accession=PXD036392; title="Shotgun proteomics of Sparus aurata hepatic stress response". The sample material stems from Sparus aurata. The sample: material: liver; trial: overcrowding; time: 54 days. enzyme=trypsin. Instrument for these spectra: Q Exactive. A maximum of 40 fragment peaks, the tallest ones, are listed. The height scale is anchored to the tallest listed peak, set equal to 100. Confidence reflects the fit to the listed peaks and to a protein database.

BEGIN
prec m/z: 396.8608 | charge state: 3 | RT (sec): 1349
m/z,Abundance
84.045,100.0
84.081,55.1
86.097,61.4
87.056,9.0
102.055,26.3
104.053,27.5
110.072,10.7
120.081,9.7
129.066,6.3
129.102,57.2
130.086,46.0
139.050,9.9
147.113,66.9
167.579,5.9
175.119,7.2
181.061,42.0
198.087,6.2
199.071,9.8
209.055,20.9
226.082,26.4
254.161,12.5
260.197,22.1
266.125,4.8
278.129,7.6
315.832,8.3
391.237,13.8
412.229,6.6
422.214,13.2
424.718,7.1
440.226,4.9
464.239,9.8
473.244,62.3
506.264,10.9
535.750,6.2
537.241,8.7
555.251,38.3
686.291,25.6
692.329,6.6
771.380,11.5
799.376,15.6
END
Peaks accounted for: 147.113 -> y1, 391.237 -> y3, 506.264 -> y4, 692.329 -> y6, 424.718 -> y7^2, 473.244 -> y8^2, 315.832 -> y8^3, 129.102 -> y1-H2O, 130.086 -> y1-NH3, 464.239 -> y8-H2O^2, 226.082 -> b2-H2O, 537.241 -> b5-NH3, 102.055 -> a1, 254.161 -> PR internal, 440.226 -> PRGE internal, 555.251 -> PRGED internal, 84.045 -> imm E-H2O, 84.081 -> imm K-NH3, 86.097 -> imm L/I, 87.056 -> imm N, 104.053 -> imm M
Suggested sequence: ENPRGEDIMK 0.98
Chemical formula: C48H81N15O18S; Calculated mass: 1187.5605 Da; Matched intensity: 73%; Taxon: Sparus aurata; Termini: one end was not made by the enzyme; Stretches of unproven order: E1-N2, G5-E6, I8-M9